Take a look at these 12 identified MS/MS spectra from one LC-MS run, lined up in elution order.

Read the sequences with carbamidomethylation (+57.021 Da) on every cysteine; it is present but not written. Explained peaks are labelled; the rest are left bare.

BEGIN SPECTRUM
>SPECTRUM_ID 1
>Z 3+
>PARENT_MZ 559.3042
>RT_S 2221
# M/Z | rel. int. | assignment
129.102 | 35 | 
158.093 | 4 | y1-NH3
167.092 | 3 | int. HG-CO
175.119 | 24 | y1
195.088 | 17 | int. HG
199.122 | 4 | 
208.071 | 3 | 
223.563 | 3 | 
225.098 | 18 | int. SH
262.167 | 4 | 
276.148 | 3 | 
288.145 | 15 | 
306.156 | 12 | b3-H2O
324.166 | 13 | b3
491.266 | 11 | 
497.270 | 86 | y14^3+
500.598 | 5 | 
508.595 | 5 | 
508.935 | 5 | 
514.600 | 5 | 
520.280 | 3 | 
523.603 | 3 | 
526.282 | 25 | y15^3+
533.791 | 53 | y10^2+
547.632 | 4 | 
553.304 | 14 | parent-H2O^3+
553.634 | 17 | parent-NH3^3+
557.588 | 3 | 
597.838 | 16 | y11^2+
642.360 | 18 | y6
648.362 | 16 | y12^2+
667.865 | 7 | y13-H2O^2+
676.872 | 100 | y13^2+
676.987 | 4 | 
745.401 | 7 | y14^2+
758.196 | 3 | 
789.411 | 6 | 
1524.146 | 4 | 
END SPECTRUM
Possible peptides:
1. VSHGTKPGNRPGAIER (0.90)
Precursor error: -0.4 ppm
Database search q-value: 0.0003
Protein: COMM domain-containing protein 5 (TRIADDRAFT_56449, B3RY62)
Location: 5-20
Observed mass: 1674.891 Da

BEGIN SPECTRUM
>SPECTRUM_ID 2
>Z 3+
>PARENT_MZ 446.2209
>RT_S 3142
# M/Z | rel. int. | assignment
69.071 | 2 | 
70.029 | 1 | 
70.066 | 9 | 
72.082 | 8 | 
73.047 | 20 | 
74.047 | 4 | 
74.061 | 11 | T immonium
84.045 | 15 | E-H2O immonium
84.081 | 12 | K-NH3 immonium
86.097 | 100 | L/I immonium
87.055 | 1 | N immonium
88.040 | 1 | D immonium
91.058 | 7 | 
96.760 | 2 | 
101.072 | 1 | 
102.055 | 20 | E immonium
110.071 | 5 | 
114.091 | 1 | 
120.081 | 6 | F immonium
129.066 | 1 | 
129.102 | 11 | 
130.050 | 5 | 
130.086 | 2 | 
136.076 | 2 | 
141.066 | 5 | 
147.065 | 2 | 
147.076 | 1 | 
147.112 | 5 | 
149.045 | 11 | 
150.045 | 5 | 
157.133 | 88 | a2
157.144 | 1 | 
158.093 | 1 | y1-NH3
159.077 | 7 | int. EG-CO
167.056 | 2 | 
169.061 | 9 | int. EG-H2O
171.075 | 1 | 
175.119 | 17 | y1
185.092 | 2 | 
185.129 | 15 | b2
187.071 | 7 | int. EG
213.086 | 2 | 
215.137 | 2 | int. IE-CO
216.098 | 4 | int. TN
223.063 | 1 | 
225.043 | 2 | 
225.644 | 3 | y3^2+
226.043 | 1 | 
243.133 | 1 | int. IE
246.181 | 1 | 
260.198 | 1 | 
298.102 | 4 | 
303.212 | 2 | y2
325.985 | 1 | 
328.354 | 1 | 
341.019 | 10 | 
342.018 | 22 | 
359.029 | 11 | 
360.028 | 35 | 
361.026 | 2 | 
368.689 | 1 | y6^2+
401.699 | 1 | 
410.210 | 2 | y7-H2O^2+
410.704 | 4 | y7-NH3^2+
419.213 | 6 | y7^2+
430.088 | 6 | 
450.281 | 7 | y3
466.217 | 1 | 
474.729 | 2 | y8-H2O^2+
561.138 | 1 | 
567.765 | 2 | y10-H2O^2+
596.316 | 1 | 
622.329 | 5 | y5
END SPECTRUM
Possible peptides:
1. AIEGETNGDFKR (0.99)
Precursor error: -0.8 ppm
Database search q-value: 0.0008
Protein: Annexin (TRIADDRAFT_57118, B3S0N9)
Location: 303-314
Observed mass: 1335.641 Da

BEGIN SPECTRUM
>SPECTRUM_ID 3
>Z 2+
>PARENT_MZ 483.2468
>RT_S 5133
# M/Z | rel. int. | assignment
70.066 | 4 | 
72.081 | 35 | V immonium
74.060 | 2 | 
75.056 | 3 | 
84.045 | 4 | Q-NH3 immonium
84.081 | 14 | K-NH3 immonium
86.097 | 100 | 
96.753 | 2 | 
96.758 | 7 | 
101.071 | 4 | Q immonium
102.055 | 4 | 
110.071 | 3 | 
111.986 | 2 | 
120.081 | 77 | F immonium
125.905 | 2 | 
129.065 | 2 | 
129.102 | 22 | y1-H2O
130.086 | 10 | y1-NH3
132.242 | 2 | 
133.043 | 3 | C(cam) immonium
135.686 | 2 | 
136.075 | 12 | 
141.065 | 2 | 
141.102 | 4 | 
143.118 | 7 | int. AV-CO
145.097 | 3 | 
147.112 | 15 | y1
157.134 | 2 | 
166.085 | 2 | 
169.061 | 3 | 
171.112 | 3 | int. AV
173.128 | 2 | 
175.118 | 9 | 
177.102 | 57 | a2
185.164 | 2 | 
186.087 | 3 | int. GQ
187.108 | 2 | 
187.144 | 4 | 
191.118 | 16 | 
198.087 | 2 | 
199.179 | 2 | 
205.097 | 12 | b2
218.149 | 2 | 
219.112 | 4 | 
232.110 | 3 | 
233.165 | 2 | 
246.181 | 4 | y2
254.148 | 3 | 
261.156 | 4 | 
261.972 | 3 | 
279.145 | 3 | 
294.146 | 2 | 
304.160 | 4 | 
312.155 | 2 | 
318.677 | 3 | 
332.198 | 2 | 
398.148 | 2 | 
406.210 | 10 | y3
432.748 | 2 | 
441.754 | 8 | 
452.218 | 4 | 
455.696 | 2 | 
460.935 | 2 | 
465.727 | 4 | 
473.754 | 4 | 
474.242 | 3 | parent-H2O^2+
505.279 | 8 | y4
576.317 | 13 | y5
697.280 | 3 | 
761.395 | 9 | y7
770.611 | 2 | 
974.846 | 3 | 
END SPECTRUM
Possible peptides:
1. GFGQAVCVK (0.99)
Precursor error: -1.0 ppm
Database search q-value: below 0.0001
Protein: Sepiapterin reductase (TRIADDRAFT_58441, B3S2B2)
Location: 19-27
Observed mass: 964.479 Da

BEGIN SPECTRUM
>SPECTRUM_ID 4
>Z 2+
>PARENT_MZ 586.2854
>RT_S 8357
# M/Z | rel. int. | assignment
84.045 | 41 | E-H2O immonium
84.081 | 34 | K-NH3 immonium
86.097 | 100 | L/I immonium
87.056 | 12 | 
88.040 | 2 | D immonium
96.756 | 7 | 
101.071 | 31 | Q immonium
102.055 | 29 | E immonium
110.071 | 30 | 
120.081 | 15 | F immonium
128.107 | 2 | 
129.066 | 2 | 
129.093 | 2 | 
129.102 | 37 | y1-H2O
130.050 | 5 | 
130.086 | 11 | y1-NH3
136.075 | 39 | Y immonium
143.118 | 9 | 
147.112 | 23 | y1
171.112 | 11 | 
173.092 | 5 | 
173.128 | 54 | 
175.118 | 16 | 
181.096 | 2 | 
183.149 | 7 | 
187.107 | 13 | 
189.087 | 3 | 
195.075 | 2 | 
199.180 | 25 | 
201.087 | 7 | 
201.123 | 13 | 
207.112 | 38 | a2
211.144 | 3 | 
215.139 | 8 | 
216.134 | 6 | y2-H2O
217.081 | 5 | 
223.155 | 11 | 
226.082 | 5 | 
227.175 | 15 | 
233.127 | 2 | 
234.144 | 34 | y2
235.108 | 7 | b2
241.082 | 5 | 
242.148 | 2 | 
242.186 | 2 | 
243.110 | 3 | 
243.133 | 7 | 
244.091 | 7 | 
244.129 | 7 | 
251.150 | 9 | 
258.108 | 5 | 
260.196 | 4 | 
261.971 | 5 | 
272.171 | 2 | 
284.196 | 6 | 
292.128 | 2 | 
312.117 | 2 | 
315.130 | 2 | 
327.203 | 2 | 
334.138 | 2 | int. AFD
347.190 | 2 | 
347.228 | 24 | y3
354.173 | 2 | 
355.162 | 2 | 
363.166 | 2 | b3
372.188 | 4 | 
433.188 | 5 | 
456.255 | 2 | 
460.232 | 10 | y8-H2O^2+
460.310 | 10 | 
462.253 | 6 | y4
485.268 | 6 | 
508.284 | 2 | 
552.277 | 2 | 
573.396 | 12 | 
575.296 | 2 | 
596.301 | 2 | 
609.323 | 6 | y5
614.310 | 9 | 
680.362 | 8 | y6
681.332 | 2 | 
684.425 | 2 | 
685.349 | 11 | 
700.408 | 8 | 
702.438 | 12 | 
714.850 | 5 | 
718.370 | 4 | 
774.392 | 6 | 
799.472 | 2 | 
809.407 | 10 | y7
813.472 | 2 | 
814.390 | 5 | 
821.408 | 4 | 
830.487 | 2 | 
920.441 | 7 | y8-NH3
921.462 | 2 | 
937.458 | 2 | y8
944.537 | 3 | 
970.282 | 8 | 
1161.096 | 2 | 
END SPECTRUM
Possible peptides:
1. AYQEAFDLSK (0.99)
Precursor error: +0.5 ppm
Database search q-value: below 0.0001
Protein: 14-3-3 domain-containing protein (TRIADDRAFT_63361, B3S468)
Location: 152-161
Observed mass: 1170.556 Da

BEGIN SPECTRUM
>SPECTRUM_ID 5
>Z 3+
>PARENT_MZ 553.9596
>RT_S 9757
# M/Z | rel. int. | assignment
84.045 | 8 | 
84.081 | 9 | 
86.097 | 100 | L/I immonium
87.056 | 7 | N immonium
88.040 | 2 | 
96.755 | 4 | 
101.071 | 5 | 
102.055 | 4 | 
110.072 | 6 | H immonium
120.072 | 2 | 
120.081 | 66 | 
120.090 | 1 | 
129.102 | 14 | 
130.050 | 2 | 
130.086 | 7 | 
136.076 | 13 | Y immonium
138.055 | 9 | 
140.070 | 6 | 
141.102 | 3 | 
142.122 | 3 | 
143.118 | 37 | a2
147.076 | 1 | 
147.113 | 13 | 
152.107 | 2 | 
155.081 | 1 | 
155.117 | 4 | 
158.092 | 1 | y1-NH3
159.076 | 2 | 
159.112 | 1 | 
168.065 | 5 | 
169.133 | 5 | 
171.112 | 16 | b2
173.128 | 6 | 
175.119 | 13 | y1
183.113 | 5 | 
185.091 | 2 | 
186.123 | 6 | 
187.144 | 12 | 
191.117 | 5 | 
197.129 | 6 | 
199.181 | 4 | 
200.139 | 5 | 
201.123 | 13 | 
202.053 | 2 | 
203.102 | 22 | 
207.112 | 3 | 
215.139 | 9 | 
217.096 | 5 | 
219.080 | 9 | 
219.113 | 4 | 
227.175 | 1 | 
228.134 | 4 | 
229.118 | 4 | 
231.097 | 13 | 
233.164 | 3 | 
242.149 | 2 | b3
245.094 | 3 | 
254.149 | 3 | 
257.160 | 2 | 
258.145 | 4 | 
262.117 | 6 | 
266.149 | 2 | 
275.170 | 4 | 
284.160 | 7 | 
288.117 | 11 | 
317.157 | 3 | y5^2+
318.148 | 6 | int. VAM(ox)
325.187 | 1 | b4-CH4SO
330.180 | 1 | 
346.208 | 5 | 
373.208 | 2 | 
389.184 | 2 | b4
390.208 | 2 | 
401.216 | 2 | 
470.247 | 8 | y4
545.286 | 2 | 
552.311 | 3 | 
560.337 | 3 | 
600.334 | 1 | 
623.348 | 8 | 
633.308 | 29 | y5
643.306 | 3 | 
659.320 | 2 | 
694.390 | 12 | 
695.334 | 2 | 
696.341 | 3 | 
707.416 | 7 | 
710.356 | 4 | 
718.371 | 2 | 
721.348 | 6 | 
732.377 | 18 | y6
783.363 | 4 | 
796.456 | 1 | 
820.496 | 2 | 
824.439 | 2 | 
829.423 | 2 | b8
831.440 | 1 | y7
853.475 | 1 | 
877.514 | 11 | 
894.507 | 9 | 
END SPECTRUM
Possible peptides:
1. AVAM(ox)VLNNVVYGTHR (0.99)
Precursor error: +0.4 ppm
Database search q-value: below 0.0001
Protein: Metallo-beta-lactamase domain-containing protein (TRIADDRAFT_37642, B3RTI2)
Location: 475-489
Observed mass: 1658.857 Da
Likely interfering peptide: LTSLAATIYR (2+, m/z 554.82): b2 215.139, y4 552.311, y5 623.348, y6 694.390, y8 894.507

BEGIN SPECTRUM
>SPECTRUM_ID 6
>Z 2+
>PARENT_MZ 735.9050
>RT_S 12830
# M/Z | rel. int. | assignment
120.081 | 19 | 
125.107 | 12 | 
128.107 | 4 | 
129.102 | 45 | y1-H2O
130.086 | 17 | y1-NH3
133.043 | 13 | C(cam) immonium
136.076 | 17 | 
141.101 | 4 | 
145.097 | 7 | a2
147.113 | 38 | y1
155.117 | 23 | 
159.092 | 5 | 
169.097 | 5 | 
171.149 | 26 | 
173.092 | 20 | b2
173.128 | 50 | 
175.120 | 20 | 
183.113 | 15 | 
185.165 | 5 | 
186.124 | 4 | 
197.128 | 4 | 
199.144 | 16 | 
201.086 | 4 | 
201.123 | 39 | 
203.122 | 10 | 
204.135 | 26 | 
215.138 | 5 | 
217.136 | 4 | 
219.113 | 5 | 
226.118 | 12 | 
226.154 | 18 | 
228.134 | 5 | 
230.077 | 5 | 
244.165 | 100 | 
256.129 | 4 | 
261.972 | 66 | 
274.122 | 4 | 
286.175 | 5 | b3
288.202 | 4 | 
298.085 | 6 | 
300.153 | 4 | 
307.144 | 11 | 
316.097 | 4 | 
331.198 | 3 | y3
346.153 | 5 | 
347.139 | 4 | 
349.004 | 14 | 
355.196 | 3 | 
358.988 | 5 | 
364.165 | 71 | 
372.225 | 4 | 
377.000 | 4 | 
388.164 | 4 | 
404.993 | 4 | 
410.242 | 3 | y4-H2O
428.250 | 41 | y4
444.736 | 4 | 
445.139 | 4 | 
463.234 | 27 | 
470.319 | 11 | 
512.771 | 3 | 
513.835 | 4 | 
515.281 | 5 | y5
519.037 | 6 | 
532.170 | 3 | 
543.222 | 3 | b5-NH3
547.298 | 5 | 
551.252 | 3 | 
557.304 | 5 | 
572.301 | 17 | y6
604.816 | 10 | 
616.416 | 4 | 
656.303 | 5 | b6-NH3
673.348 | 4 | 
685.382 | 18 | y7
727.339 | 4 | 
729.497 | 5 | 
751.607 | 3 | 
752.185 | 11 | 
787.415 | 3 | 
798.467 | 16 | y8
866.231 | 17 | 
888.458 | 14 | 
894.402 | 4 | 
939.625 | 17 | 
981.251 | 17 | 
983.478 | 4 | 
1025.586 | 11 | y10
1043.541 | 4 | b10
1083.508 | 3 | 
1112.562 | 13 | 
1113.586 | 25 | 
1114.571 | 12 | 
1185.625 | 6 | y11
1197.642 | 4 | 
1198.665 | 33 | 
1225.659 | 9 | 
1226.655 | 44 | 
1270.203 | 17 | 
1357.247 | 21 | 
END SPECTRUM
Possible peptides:
1. TAICNLILGSPPSK (0.95)
Precursor error: +2.9 ppm
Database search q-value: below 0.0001
Protein: K Homology domain-containing protein (TRIADDRAFT_60292, B3S7U0)
Location: 210-223
Observed mass: 1469.795 Da

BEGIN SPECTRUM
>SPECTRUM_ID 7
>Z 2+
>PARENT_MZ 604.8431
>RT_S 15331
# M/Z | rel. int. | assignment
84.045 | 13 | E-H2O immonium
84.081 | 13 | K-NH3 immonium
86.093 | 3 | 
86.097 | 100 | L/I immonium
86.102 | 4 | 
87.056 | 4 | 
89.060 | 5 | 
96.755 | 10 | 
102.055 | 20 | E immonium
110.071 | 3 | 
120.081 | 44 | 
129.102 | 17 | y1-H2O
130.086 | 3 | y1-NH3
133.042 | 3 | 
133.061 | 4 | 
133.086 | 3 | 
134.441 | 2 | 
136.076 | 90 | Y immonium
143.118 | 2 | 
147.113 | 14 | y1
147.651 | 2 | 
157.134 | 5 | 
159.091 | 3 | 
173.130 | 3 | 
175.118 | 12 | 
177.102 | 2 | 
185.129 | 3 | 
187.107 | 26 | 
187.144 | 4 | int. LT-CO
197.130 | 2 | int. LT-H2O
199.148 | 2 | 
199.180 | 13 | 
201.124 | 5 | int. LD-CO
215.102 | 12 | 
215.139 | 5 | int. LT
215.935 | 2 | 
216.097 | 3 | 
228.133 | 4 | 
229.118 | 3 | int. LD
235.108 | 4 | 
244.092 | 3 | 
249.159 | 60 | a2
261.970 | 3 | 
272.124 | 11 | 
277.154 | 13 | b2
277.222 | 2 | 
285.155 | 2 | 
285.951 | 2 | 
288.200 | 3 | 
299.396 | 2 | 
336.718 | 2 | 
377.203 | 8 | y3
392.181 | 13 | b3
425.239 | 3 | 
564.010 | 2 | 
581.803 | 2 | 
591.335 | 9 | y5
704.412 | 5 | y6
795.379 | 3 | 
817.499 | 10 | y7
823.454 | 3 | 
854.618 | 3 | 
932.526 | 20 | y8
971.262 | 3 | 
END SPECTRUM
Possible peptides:
1. YLDLLTITEK (0.99)
Precursor error: +1.4 ppm
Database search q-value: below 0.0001
Protein: Cysteine--tRNA ligase, cytoplasmic (TRIADDRAFT_51757, B3RKT4)
Location: 123-132
Observed mass: 1207.672 Da

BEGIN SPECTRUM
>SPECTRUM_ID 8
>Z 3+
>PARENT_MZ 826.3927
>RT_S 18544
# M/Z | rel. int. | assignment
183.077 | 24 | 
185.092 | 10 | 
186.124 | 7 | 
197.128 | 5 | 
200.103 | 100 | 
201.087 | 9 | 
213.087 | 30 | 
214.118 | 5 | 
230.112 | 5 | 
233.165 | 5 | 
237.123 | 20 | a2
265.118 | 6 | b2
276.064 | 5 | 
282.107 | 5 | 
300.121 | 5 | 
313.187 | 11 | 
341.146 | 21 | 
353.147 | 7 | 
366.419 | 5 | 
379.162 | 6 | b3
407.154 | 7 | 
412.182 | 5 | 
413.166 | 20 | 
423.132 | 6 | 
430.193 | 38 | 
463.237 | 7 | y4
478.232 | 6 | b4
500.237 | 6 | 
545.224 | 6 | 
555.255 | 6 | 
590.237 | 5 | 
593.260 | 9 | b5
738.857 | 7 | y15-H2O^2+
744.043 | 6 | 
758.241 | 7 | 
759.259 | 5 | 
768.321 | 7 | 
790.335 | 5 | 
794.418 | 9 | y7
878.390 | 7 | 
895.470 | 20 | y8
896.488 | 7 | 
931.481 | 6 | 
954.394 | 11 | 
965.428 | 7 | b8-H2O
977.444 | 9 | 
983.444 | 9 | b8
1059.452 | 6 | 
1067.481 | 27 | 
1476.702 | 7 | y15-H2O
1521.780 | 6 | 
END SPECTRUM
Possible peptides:
1. TYNVDYQVPDSAGTATAFLCGVK (0.90)
Precursor error: -0.7 ppm
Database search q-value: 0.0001
Protein: Alkaline phosphatase (TRIADDRAFT_22012, B3RR73)
Location: 63-85
Observed mass: 2476.156 Da

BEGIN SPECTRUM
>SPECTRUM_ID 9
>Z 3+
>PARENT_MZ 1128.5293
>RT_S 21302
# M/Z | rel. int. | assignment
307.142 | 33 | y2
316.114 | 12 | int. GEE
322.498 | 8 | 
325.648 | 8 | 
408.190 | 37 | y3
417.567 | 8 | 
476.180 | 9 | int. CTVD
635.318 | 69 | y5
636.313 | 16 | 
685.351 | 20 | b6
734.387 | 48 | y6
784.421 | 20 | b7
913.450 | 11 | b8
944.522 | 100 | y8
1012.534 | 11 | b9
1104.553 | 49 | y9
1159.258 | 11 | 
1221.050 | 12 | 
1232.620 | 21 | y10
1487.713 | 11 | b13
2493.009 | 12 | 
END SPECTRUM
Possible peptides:
1. KDEVNVVEVCTVDYSGEEVQCPIVNLTCK (0.90)
Precursor error: -2.1 ppm
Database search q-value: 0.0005
Protein: Nucleophosmin (TRIADDRAFT_58657, B3S3B2)
Location: 51-79
Observed mass: 3382.566 Da

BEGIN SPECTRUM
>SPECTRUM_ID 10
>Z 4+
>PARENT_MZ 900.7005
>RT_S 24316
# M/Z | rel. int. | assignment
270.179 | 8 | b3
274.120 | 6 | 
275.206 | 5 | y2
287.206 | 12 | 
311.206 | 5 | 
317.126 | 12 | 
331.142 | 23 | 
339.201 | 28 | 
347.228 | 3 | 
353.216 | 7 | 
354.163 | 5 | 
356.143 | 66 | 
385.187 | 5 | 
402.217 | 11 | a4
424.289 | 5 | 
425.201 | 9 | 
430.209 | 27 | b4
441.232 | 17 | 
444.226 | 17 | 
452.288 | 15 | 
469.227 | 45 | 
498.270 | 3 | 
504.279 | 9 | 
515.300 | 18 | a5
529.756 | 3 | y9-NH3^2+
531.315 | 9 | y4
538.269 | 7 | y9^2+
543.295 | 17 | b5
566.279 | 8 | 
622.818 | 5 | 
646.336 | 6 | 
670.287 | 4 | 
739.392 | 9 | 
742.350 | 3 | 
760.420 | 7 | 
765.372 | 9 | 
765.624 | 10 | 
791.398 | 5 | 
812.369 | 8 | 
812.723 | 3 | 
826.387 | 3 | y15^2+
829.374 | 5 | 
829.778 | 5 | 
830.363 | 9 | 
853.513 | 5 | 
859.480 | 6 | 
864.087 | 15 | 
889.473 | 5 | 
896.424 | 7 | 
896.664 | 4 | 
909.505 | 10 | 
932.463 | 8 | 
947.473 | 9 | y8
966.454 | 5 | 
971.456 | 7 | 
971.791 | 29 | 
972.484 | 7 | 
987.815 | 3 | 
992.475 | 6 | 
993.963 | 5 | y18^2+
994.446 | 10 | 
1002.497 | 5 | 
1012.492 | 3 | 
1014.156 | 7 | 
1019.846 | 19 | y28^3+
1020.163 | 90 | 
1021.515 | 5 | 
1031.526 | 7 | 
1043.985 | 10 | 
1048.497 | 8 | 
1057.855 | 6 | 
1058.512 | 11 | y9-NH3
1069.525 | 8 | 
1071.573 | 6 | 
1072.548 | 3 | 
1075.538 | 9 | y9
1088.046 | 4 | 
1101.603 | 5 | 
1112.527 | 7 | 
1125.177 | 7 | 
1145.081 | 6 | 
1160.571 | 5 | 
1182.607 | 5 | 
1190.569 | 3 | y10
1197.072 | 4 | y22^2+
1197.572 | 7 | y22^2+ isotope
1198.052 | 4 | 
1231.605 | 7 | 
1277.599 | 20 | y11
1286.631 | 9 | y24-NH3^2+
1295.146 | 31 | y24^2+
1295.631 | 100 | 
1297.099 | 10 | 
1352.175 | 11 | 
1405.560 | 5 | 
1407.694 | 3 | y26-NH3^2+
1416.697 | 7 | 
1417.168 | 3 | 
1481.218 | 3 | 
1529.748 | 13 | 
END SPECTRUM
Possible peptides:
1. LVGCIPEEIPVGLHVGMFSSSISDQGTEEQQKK (0.90)
Precursor error: +2.3 ppm
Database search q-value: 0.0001
Protein: Acyl-coenzyme A oxidase (TRIADDRAFT_64114, B3S2B5)
Location: 91-123
Observed mass: 3598.773 Da

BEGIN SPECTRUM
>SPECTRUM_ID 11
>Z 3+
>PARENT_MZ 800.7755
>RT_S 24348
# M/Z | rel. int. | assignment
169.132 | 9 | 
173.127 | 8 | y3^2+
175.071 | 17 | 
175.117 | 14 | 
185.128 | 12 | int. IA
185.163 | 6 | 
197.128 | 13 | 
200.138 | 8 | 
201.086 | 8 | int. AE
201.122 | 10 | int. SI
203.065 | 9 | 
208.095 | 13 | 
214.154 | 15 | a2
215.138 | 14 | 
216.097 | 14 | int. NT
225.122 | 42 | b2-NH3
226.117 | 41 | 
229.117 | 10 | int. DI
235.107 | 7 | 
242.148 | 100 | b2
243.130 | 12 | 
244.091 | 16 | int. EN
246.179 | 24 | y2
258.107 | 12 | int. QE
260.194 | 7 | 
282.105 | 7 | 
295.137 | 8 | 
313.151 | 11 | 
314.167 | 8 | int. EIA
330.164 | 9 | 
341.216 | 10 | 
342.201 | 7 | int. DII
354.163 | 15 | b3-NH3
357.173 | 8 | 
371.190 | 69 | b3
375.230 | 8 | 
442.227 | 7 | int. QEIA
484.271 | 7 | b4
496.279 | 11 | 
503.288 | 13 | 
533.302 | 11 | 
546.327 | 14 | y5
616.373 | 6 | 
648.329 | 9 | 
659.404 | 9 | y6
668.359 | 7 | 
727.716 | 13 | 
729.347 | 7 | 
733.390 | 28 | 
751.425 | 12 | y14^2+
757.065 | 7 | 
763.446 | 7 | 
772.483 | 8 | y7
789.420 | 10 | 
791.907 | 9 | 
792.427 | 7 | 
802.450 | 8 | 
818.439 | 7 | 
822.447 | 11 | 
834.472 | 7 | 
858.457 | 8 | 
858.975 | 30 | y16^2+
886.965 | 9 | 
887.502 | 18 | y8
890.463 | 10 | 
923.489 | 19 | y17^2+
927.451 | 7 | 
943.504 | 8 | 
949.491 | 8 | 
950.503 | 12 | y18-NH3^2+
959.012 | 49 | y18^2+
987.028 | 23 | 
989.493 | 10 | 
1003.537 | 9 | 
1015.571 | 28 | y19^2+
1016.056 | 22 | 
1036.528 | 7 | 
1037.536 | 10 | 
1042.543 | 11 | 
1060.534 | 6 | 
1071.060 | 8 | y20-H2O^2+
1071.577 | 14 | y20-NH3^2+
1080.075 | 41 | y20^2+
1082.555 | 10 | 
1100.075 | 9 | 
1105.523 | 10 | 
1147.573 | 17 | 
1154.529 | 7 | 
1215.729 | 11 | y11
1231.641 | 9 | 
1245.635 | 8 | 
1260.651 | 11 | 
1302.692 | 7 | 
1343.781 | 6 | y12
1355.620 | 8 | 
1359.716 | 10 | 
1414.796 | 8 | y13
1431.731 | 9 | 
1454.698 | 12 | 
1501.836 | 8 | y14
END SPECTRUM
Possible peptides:
1. LQEIAENTSAQSIKDIISNVVK (0.90)
Precursor error: +5.8 ppm
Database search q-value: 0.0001
Protein: MIF4G domain-containing protein (TRIADDRAFT_58895, B3S3Z1)
Location: 416-437
Observed mass: 2399.305 Da

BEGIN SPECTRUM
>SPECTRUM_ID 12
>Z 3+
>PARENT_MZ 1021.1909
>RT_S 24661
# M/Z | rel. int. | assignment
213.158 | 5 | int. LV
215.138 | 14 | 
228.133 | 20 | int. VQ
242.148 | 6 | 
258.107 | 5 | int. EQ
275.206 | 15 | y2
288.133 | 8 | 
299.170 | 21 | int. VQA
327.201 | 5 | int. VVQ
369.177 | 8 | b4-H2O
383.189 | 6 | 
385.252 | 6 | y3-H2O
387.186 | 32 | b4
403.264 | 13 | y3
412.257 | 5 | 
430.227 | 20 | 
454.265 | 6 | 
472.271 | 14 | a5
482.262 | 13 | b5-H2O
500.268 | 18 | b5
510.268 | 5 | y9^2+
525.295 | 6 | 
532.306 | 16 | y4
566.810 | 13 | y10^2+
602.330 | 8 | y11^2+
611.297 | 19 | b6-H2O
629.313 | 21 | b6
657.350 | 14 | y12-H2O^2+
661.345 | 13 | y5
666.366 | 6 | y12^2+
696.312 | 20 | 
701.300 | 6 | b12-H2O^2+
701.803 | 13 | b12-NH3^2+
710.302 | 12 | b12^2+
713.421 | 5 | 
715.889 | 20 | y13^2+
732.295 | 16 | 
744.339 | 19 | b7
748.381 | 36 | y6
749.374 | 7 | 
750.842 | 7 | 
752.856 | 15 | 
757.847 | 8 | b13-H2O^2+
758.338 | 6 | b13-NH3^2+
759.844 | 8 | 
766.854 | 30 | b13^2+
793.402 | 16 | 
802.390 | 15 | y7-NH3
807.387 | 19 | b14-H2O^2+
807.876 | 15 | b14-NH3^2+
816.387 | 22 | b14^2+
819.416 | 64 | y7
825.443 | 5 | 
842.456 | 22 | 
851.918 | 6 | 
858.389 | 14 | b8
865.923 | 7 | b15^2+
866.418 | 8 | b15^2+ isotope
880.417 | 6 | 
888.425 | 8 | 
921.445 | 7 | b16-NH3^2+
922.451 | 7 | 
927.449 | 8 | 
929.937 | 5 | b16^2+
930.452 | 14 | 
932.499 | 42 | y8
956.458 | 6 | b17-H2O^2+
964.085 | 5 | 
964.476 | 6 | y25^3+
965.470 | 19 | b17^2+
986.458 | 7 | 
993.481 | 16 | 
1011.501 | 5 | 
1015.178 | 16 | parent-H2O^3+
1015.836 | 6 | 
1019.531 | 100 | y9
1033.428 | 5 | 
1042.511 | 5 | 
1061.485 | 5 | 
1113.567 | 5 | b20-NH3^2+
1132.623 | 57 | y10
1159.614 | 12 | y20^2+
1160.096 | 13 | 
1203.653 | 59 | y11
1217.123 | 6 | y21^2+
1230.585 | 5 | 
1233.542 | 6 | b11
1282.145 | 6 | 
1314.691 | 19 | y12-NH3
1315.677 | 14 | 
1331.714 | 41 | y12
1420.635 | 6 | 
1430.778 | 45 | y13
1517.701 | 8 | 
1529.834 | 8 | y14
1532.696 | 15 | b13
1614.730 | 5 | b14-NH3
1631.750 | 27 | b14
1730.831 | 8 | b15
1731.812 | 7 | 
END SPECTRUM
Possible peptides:
1. IGTDIEDNKCSWLVVQALSIASEEQKK (0.99)
Precursor error: +2.3 ppm
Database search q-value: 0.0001
Protein: Farnesyl pyrophosphate synthase (TRIADDRAFT_31406, B3S8W6)
Location: 257-283
Observed mass: 3060.551 Da

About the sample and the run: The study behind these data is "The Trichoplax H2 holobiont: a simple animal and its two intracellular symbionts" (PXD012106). The biological source of the sample is Trichoplax sp. H2. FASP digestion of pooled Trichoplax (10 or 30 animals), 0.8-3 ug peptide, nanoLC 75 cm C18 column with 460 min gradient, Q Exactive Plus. Experimental condition: material: whole animals. Digestion enzyme: trypsin. Fragmentation = HCD.